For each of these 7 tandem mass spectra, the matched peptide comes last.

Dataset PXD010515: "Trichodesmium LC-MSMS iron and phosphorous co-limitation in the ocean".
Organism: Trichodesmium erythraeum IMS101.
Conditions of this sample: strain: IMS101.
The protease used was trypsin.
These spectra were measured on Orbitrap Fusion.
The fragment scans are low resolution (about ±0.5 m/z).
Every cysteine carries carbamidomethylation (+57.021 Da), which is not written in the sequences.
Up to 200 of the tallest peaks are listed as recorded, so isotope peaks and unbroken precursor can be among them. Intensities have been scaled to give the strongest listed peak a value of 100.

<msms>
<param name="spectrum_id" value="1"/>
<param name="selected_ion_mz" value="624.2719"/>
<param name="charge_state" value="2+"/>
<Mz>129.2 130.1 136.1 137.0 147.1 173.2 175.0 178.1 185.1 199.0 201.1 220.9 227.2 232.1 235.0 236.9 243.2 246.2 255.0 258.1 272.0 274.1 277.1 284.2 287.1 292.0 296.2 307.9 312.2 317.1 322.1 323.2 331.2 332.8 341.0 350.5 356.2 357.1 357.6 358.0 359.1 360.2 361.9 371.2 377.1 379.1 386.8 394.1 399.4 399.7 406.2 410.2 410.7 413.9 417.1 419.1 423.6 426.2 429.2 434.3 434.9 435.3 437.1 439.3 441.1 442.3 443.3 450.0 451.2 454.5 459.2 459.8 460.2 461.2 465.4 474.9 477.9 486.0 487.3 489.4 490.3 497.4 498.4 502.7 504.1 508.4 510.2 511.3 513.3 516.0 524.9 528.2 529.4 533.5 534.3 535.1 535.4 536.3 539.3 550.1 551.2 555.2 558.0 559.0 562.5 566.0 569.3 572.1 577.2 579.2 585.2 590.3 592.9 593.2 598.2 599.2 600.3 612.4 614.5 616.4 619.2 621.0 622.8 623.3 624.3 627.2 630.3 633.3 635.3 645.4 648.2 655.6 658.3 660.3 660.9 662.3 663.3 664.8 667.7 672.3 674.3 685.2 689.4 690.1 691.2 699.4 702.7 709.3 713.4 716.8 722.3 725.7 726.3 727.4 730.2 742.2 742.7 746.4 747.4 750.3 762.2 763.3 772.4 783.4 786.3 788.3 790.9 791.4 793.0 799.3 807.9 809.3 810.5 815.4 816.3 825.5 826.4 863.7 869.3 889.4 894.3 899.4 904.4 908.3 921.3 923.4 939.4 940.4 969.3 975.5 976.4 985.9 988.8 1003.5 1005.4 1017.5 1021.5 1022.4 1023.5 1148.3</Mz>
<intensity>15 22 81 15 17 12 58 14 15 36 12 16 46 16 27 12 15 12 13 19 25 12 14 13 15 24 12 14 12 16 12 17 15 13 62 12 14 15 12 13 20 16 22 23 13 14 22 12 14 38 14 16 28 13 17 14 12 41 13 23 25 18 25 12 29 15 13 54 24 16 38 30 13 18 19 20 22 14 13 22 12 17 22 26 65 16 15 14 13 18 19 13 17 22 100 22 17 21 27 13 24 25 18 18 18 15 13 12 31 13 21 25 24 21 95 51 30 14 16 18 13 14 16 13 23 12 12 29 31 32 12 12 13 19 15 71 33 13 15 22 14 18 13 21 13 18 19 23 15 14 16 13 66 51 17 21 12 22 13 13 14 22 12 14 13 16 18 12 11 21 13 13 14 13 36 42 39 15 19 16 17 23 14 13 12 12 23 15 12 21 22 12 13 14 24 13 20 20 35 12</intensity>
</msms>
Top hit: EDNYQYLM[Oxidation]R
Chance of being right: 99%
Other possibilities: none found
Precursor error: +0.3 ppm
Intensity explained: 12%
Cleavages seen: 6 of 8
Precursor neutral mass: 1246.529 Da
Order not fixed by the main ion series: E1-D2, Y6-L7
Matched peaks: 136.1 imm(Y); 175.0 y1; 322.1 y2; 341.0 b3-H2O; 359.1 b3; 504.1 b4-H2O; 598.2 y4; 726.3 y5; 889.4 y6; 1003.5 y7

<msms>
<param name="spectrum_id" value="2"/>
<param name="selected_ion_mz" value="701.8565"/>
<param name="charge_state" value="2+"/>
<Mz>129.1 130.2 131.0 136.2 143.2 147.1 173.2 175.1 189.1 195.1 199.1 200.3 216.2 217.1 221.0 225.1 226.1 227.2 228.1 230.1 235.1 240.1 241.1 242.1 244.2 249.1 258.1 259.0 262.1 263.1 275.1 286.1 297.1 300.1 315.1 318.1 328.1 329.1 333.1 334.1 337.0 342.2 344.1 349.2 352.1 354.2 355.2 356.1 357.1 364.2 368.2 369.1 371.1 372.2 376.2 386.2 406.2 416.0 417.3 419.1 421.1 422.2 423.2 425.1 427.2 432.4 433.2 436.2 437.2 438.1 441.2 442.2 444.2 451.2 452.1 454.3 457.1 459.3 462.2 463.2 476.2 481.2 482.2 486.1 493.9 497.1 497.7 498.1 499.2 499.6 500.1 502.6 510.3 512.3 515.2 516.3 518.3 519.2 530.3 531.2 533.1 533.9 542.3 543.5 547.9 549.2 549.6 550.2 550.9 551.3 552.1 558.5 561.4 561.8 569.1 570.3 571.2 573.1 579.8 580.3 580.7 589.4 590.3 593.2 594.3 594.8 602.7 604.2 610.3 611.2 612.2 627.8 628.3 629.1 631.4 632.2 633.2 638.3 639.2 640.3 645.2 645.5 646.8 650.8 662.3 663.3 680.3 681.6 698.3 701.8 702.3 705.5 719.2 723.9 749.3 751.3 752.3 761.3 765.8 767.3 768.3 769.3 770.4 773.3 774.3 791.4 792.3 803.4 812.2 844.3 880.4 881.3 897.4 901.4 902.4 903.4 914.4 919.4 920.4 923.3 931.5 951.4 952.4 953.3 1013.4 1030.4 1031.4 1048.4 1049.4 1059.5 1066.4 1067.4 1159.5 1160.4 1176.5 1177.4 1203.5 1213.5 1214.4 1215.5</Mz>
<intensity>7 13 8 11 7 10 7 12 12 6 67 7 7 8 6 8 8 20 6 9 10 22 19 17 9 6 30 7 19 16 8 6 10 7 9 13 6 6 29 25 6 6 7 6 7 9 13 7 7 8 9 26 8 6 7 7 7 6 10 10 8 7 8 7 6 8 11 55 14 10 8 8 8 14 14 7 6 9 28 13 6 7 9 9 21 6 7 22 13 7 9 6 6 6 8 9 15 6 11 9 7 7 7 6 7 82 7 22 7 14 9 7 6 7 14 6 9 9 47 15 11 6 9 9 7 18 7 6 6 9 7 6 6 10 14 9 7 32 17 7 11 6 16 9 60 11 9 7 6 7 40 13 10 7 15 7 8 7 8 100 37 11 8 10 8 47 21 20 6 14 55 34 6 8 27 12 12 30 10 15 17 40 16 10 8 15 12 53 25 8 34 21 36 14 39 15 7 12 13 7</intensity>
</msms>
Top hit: LLQEQELSEADK
Chance of being right: 99%
Other possibilities: none found
Precursor error: -0.2 ppm
Intensity explained: 26%
Cleavages seen: 10 of 11
Precursor neutral mass: 1401.698 Da
Order not fixed by the main ion series: none
Matched peaks: 147.1 y1; 199.1 a2; 227.2 b2; 262.1 y2; 315.1 y3-H2O; 333.1 y3; 355.2 b3; 444.2 y4-H2O; 462.2 y4; 549.2 y5; 662.3 y6; 663.3 y6 M+1; 773.3 y7-H2O; 791.4 y7; 792.3 y7 M+1; 901.4 y8-H2O; 902.4 y8-NH3; 903.4 y8-NH3 M+1; 919.4 y8; 920.4 y8 M+1; 1030.4 y9-H2O; 1031.4 y9-H2O M+1; 1048.4 y9; 1049.4 y9 M+1; 1159.5 y10-NH3; 1160.4 y10-NH3 M+1; 1176.5 y10; 1177.4 y10 M+1

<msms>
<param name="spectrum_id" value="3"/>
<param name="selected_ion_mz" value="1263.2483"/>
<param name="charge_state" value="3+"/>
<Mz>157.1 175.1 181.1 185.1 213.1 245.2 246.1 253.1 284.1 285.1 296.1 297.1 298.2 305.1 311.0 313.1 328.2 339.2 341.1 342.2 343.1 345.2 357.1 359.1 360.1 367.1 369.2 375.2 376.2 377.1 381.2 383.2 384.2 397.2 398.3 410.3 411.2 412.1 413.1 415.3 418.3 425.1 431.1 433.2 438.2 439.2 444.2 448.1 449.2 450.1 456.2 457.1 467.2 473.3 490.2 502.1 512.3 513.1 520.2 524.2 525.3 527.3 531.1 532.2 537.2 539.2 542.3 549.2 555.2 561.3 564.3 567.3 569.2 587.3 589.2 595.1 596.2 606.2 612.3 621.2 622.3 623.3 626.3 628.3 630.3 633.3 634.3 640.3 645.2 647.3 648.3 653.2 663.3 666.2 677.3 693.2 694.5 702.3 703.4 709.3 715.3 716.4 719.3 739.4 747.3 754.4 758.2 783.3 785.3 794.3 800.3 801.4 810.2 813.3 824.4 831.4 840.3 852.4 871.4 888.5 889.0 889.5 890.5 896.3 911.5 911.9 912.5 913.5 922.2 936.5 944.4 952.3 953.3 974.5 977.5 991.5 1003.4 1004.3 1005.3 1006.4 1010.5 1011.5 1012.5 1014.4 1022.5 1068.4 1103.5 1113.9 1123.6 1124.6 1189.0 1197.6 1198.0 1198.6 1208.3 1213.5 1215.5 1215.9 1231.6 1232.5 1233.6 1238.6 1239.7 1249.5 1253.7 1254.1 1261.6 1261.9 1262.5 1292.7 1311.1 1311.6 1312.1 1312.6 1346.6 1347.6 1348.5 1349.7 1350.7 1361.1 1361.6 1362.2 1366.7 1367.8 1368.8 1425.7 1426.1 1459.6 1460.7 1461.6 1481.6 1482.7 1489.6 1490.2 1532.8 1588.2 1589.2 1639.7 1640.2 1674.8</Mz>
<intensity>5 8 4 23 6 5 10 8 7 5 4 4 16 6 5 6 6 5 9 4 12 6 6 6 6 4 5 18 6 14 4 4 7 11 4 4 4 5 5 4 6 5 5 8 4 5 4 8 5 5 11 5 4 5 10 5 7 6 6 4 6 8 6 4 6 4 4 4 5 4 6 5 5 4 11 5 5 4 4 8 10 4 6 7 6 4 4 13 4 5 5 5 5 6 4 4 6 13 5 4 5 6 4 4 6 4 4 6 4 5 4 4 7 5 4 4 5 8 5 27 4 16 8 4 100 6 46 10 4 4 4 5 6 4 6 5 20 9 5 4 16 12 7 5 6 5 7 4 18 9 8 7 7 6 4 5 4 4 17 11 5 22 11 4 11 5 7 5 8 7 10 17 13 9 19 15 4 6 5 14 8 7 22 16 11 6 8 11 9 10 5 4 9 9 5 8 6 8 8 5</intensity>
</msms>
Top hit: DNM[Oxidation]ATNM[Oxidation]EEVVQRPFNFCIIDEVDSVLVDEAR
Chance of being right: 99%
Other possibilities: none found
Precursor error: +1.5 ppm
Intensity explained: 21%
Cleavages seen: 18 of 31
Precursor neutral mass: 3786.723 Da
Order not fixed by the main ion series: D1-M3, V11-I19, E22-V23, S25-V26
Matched peaks: 175.1 y1; 246.1 y2; 359.1 b3-H2O; 360.1 b3-NH3; 375.2 y3; 376.2 y3 M+1; 377.1 b3; 448.1 b4; 490.2 y4; 531.1 b5-H2O; 549.2 b5; 589.2 y5; 645.2 b6-H2O; 663.3 b6; 702.3 y6; 703.4 y6 M+1; 810.2 b7; 888.5 y8; 1003.4 y9; 1004.3 y9 M+1; 1189.0 y20-NH3 2+ or y20-H2O 2+; 1231.6 y11; 1232.5 y11 M+1; 1249.5 b11-NH3; 1311.6 y22 2+; 1346.6 y12; 1347.6 y12 M+1; 1361.1 y23 2+; 1459.6 y13; 1460.7 y13 M+1; 1490.2 y25 2+

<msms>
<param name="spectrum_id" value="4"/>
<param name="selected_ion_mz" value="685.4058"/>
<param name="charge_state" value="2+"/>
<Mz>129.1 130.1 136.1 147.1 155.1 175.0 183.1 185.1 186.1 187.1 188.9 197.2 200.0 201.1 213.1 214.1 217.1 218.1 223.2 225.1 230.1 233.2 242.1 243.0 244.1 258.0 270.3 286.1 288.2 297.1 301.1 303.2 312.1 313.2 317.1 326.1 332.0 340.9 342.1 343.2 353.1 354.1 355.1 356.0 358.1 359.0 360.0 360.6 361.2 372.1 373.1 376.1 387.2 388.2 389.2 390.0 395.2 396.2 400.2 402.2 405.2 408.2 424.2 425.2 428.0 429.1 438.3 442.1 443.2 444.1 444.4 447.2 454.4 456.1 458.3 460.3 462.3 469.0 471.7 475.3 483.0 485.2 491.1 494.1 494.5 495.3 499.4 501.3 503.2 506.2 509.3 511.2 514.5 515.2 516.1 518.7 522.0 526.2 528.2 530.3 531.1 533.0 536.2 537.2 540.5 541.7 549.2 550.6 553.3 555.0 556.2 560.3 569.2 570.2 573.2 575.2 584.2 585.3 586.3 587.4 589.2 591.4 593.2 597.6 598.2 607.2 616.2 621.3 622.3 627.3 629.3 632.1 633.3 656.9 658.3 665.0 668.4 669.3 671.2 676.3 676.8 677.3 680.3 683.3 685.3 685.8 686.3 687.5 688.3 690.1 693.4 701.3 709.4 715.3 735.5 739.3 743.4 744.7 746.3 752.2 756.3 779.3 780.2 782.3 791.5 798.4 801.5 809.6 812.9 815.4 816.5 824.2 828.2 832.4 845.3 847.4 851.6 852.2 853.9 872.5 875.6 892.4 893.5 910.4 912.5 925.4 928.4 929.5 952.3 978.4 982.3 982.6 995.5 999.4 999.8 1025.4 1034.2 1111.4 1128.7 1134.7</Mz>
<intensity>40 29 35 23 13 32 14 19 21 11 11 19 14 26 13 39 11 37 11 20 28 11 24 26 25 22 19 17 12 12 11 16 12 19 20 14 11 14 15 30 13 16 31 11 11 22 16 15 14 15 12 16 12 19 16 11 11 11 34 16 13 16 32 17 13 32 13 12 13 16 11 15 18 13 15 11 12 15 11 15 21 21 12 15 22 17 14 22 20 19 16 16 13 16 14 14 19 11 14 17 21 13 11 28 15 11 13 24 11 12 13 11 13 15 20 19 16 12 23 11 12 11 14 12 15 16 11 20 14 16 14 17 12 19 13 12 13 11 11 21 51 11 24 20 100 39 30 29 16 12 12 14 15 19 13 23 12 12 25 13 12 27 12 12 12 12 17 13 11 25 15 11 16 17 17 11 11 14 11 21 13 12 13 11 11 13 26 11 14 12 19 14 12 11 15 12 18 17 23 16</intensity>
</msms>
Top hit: QLEALKGELAVAK
Chance of being right: 99%
Other possibilities: none found
Precursor error: -0.5 ppm
Intensity explained: 12%
Cleavages seen: 9 of 12
Precursor neutral mass: 1368.797 Da
Order not fixed by the main ion series: Q1-L2, E3-A4, G7-E8
Matched peaks: 147.1 y1; 214.1 a2; 218.1 y2; 242.1 b2; 317.1 y3; 343.2 a3; 353.1 b3-H2O; 388.2 y4; 442.1 b4; 501.3 y5; 676.8 precursor-H2O 2+; 683.3 b6; 815.4 y8; 816.5 y8 M+1; 928.4 y9; 929.5 y9 M+1; 1128.7 y11

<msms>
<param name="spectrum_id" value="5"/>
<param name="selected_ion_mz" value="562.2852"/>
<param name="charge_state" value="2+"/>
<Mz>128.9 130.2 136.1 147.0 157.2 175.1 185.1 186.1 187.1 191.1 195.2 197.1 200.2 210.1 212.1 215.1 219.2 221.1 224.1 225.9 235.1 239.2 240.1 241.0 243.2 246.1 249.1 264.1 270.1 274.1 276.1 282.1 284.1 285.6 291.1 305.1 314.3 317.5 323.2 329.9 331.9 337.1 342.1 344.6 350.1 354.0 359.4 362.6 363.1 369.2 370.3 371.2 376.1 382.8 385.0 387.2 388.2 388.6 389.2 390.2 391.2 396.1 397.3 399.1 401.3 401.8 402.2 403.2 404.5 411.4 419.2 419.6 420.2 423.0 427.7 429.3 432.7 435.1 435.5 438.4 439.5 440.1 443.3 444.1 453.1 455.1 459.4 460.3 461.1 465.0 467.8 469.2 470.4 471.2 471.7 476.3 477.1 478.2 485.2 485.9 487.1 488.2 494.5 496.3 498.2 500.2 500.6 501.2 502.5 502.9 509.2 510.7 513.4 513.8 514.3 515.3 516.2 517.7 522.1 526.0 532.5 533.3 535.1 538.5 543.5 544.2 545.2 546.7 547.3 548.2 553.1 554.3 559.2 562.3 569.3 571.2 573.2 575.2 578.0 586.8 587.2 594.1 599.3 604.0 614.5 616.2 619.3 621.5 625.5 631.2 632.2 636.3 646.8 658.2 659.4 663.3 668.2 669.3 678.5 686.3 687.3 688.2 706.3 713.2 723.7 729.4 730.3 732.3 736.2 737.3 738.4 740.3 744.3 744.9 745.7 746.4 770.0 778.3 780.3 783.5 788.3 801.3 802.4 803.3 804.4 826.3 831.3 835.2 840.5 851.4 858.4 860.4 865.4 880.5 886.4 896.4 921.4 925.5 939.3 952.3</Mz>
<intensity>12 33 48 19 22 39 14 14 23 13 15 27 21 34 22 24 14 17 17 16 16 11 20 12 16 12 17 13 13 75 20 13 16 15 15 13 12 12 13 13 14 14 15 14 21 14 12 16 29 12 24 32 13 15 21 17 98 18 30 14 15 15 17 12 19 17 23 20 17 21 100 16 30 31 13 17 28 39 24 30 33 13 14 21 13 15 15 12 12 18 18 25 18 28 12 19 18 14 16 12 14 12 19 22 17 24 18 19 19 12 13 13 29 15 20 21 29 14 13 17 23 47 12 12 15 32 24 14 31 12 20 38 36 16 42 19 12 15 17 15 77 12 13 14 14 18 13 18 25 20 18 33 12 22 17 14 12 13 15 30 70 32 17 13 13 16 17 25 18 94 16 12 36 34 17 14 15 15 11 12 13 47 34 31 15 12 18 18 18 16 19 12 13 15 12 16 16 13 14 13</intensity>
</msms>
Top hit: SGEITFTPSGK
Chance of being right: 90%
Other possibilities: none found
Precursor error: +0.1 ppm
Intensity explained: 10%
Cleavages seen: 6 of 10
Precursor neutral mass: 1122.556 Da
Order not fixed by the main ion series: S1-E3, F6-T7, S9-G10
Matched peaks: 147.0 y1; 246.1 a3; 274.1 b3; 291.1 y3; 387.2 b4; 388.2 y4; 636.3 y6; 736.2 b7; 737.3 y7; 738.4 y7 M+1

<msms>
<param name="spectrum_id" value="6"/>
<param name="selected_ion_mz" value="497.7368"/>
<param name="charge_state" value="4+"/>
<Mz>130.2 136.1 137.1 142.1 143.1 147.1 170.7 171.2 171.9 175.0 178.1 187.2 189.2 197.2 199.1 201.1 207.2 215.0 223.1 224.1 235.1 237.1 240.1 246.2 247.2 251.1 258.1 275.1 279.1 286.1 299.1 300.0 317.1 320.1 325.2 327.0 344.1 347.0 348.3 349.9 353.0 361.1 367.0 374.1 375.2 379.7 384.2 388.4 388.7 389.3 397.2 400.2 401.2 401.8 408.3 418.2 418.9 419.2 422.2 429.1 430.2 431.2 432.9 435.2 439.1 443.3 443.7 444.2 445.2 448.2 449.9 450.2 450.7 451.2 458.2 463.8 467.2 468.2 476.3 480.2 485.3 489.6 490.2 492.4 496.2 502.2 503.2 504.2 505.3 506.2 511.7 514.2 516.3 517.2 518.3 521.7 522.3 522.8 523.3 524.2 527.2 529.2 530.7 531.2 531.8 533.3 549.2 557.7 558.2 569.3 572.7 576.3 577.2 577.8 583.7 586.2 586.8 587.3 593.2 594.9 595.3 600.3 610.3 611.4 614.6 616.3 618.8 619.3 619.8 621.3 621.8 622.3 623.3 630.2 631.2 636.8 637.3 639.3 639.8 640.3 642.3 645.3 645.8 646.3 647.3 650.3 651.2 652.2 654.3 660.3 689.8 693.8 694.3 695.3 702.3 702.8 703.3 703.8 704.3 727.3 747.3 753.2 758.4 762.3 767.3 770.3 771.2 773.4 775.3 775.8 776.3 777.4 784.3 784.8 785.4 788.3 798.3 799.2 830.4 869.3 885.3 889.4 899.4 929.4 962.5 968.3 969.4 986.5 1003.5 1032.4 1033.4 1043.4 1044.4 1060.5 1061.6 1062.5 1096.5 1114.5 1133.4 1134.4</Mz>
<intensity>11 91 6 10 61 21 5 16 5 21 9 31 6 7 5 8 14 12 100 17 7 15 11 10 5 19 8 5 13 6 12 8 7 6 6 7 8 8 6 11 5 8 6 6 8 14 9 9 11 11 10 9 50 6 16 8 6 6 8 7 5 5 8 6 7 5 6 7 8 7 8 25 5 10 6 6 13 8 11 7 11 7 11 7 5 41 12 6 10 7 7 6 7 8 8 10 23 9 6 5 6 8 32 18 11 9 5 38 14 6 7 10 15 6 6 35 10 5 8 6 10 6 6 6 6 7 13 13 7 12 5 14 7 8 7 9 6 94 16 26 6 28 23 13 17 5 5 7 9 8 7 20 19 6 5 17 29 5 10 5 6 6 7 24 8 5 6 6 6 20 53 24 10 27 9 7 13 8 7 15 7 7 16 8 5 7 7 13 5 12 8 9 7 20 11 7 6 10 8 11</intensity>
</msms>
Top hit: GLSYYDTQGNIHHTPER
Chance of being right: 99%
Other possibilities: none found
Precursor error: -0.2 ppm
Intensity explained: 27%
Cleavages seen: 13 of 16
Precursor neutral mass: 1986.918 Da
Order not fixed by the main ion series: G1-L2, T7-Q8, P15-E16
Matched peaks: 136.1 imm(Y); 143.1 a2; 171.2 b2; 175.0 y1; 240.1 b3-H2O; 258.1 b3; 286.1 y2-H2O; 401.2 y3; 502.2 y4; 503.2 y4 M+1; 530.7 y9 2+; 621.3 y5-H2O; 622.3 y5-NH3; 623.3 y5-NH3 M+1; 639.3 y5; 645.3 y11 2+; 702.8 y12 2+; 758.4 y6-H2O; 776.3 y6; 777.4 y6 M+1; 784.3 y13 2+; 889.4 y7; 1003.5 y8; 1060.5 y9; 1061.6 y9 M+1

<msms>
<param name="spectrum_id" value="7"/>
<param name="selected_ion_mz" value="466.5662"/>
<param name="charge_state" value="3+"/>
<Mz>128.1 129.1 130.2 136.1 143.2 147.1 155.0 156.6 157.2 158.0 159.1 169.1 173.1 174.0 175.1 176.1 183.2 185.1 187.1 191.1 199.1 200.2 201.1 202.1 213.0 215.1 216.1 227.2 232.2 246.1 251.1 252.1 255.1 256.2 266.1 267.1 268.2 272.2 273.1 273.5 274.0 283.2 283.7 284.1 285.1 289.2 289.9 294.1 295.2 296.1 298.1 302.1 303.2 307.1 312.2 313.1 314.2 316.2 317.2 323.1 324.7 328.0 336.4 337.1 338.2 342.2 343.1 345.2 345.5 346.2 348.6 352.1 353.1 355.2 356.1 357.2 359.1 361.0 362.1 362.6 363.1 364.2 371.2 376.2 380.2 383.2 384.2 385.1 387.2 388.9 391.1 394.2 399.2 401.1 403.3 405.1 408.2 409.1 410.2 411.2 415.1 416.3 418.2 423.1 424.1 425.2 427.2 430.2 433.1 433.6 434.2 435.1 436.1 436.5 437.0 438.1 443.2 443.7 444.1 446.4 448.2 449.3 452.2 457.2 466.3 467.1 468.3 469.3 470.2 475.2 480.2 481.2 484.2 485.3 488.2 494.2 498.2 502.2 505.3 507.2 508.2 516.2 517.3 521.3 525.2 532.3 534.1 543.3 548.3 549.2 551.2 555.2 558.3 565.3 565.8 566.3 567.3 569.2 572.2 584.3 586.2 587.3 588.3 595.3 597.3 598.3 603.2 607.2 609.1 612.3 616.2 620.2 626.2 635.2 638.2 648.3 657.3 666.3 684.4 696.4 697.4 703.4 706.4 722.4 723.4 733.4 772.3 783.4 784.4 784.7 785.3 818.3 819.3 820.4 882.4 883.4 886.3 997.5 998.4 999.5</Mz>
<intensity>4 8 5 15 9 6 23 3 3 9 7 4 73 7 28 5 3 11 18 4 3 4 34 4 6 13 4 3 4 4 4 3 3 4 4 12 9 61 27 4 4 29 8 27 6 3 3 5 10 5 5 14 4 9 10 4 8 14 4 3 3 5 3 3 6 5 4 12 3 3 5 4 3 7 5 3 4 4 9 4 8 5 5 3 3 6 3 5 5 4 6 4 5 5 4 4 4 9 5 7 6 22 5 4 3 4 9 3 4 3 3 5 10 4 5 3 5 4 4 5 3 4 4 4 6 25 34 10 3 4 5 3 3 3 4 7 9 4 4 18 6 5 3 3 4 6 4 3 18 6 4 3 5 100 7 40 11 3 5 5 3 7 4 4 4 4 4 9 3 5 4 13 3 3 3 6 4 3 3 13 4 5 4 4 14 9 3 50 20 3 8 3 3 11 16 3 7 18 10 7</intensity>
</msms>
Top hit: AETVDVSMPGVHR
Chance of being right: 99%
Other possibilities: none found
Precursor error: -0.1 ppm
Intensity explained: 29%
Cleavages seen: 9 of 12
Precursor neutral mass: 1396.677 Da
Order not fixed by the main ion series: A1-E2, P9-V11
Matched peaks: 158.0 y1-NH3; 173.1 a2; 175.1 y1; 201.1 b2; 283.2 y5 2+; 295.2 y2-NH3 or y8 3+; 302.1 b3; 312.2 y2; 498.2 b5-H2O; 516.2 b5; 548.3 y5-NH3; 549.2 y5-NH3 M+1; 565.3 y5; 696.4 y6; 697.4 y6 M+1; 783.4 y7; 784.4 y7 M+1; 882.4 y8; 883.4 y8 M+1; 997.5 y9; 998.4 y9 M+1